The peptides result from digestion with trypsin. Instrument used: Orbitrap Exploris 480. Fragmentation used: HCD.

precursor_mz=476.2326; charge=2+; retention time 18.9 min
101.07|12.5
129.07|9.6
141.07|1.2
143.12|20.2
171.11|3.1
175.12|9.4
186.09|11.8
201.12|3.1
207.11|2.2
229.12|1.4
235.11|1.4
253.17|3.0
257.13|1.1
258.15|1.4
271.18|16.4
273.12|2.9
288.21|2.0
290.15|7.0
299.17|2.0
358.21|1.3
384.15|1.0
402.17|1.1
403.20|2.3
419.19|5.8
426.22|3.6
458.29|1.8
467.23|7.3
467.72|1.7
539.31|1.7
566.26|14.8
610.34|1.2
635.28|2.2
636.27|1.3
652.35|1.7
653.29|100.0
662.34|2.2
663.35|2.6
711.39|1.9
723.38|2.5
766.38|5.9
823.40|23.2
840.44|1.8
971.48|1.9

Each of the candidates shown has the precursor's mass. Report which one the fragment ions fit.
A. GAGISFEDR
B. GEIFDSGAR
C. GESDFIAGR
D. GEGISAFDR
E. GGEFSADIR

GAGISFEDR, labeled A.

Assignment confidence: confident, 99%
Annotated peaks:
a2 101.07
b2 129.07
GI-CO internal 143.12
GI internal 171.11
y1 175.12
b3 186.09
IS internal 201.12
SF-CO internal 207.11
SF internal 235.11
GIS internal 258.15
a4 271.18
y2-NH3 273.12
y2 290.15
b4 299.17
y3-NH3 402.17
y7-H2O²⁺ 403.20
y3 419.19
p-H2O²⁺ 467.23
p-NH3²⁺ 467.72
y4 566.26
y5-H2O 635.28
y5-NH3 636.27
y5 653.29
y6 766.38
y7 823.40
Another precursor seems to contribute: AGQVVMETALGGHR, 3+, precursor 475.92. Ions: b3 257.13, y4 426.22, y5 539.31, y6 610.34, y7 711.39, y8 840.44, y9 971.48